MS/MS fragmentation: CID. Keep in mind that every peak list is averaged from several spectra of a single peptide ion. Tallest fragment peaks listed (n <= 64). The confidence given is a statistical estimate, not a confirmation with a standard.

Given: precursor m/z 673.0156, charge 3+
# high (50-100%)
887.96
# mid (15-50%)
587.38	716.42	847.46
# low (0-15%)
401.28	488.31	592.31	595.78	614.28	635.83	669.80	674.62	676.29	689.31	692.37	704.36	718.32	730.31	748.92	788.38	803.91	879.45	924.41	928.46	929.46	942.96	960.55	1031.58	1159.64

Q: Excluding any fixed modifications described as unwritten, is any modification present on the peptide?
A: No.

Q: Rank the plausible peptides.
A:
1. NQPAFYHQAIMEVSLLR (0.99)

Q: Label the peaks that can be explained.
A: 401.28: y3, 488.31: y4, 587.38: y5, 592.31: y15(3+), 716.42: y6, 803.91: y13(2+), 847.46: y7, 879.45: y15-17(2+), 887.96: y15(2+), 960.55: y8, 1031.58: y9, 1159.64: y10